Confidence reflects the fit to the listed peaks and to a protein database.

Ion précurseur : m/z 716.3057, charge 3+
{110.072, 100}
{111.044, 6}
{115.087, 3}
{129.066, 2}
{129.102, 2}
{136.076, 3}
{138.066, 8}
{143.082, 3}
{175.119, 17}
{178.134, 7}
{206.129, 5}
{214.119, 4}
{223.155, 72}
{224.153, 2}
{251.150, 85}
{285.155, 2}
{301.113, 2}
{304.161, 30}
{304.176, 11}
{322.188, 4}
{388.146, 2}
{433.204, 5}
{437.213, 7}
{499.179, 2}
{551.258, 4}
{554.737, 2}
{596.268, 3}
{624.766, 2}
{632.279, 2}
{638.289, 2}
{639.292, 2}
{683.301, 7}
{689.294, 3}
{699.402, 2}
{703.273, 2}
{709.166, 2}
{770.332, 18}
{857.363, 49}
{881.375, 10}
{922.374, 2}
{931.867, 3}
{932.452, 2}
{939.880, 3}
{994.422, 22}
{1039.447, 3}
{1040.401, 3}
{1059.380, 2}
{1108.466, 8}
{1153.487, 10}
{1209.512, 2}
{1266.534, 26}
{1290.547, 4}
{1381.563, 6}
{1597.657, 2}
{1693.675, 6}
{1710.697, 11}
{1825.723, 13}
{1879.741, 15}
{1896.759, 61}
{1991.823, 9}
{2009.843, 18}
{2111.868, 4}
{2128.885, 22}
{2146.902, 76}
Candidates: {"HLADNSQN[Deamidated]GTNHSSSYEER": "99%"}
Modified residues: deamidation on N8 | Formula: C85H127N29O37 | Calculated monoisotopic mass: 2145.8948 Da | Mass error: +0.2 ppm | Matched intensity: 89% | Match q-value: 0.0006 | Observed mass: 2145.895 Da
Peak annotations:
y1	175.119
y2	304.161
y3	433.204
y4	596.268
y5	683.301
y6	770.332
y7	857.363
y8	994.422
y9	1108.466
y9^2+	554.737
y10	1209.512
y11	1266.534
y12	1381.563
y15	1710.697
y16	1825.723
y17	1896.759
y18	2009.843
b2	251.150
b3	322.188
b4	437.213
b5	551.258
b6	638.289
b8	881.375
b10	1039.447
b11	1153.487
b12	1290.547
b13^2+	689.294
b17^2+	922.374
y11-18^2+	624.766
y15-17	1693.675
y17-17	1879.741
y17-18^2+	939.880
y18-18	1991.823
b3-18	304.176
a2	223.155
prec	2146.902
int. ADN	301.113
int. ADNS	388.146
immonium H	110.072
immonium Y	136.076

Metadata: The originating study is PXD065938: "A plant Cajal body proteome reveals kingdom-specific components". The specimen is from Nicotiana benthamiana. Formaldehyde-fixed leaves; FANS then FAPS of CoilinA-GFP particles, ultracentrifugation; or TurboID biotin labelling with streptavidin enrichment. SDS-PAGE in-gel digestion, C18 StageTips; nanoLC-MS/MS on Exploris 480 (top20 HCD) or Q Exactive HF (top7). Sample conditions: material: leaf; extract: streptavidin-enriched biotinylated proteins; treatment: biotin labelling; method: Q Exactive HF, top7; pooled peak list. Digestion of the proteins employed trypsin. Note that fragments of known charge are reported as if singly charged.